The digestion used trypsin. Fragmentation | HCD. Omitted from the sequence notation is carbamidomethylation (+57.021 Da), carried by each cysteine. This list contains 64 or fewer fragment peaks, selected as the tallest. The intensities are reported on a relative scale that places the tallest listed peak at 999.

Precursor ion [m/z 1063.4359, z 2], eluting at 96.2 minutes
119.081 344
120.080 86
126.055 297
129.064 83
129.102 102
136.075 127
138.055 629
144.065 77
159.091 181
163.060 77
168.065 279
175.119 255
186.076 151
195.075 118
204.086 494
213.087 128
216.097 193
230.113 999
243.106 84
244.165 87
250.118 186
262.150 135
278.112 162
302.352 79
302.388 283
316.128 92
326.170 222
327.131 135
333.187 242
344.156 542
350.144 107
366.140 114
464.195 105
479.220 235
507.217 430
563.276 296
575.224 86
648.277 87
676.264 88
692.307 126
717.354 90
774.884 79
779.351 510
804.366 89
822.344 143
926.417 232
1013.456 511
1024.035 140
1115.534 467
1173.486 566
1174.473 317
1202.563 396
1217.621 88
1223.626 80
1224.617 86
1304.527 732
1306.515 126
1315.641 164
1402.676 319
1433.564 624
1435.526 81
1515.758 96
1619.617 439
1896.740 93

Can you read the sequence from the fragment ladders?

Neutral mass 2124.857 Da (precursor m/z 1063.4359, 2+).

Reading from the C-terminal end, the y series starts at water plus a proton (19.018):
y1 175.119: +156.101 = R
y2 262.150: +87.031 = S
y3 333.187: +71.037 = A
y5 563.276: +230.089 = a gap consistent with E + T, or M + V
y7 779.351: +216.075 = a gap consistent with D + T, or E + S
y8 926.417: +147.066 = F
y9 1013.456: +87.039 = S
y10 1173.486: +160.030 = C(+57.02)
y11 1304.527: +131.041 = M
y12 1433.564: +129.037 = E
y? 1896.740: +463.176 = a gap that this step does not resolve
Last y -> MH+ (whole peptide): 229.12 = a gap consistent with K + T, or Q + T

b-ion ladder, read starting at the N-terminus, from a single proton (1.007):
b2 230.113: +229.106 = a gap consistent with Q + T
b3 344.156: +114.043 = N
b4 507.217: +163.061 = Y
b6 822.344: +315.127 = a gap consistent with E + W

Between the cleavages of b 507.217 and y 1433.564, by the precursor mass: 186.09 = W

Combined: [229.106]NYWEMCSF[216.075][230.089]ASR. These steps give only the mass of each gap.

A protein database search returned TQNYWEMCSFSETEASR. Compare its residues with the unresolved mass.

- TQ: calculated 229.106, observed 229.106
- SE: calculated 216.075, observed 216.075
- TE: calculated 230.090, observed 230.089
The whole peptide comes to 2124.852 Da, against 2124.857 measured.

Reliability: 99%
Assigned peaks: 175.119 = y1; 262.150 = y2; 333.187 = y3; 563.276 = y5; 779.351 = y7; 926.417 = y8; 1013.456 = y9; 1173.486 = y10; 1304.527 = y11; 1433.564 = y12; 1896.740 = y15; 230.113 = b2; 344.156 = b3; 507.217 = b4; 822.344 = b6; 213.087 = b2-NH3; 327.131 = b3-NH3; 676.264 = b5-NH3; 479.220 = a4; 243.106 = QN internal; 250.118 = NY-CO internal; 278.112 = NY internal; 316.128 = WE internal; 350.144 = YW internal; 464.195 = NYW internal; 120.080 = Imm-F; 136.075 = Imm-Y; 159.091 = Imm-W; 1174.473 = y10 13C